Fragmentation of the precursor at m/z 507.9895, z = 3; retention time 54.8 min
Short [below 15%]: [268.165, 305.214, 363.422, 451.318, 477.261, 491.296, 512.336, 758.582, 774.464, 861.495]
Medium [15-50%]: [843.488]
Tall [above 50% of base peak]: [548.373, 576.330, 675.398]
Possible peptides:
#1 [TMTpro]-GDVVVSLPK[TMTpro]	0.99
PTMs: a TMTpro tag on the N-terminus and a TMTpro tag on K9 | Formula: C57[13C]14H122N12[15N]4O19 | Monoisotopic mass: 1520.9423 Da | Precursor mass error: +2.9 ppm | Share of listed intensity explained: 92% | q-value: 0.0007 | Protein: Neuroblast differentiation-associated protein AHNAK (AHNAK, Q09666) | Protein positions: 3687-3695 | Taxon: Homo sapiens | Precursor neutral mass: 1520.947 Da
Fragment assignments:
305.214	cleaved tag
451.318	y1
477.261	b2
548.373	y2
576.330	b3
675.398	b4
774.464	b5
843.488	b6-H2O
861.495	b6

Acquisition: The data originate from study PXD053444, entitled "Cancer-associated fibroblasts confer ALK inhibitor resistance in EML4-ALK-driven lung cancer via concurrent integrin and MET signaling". The origin of the sample is Homo sapiens. The sample: run type: fraction series; extract: whole proteome (no phospho-enrichment); tmt channels: vehicle (DMSO) or ALK inhibitor (AL1), monoculture or coculture with fibroblasts, 4 replicates each; fraction: 17. Enzyme: trypsin. Analysis was carried out on Q Exactive.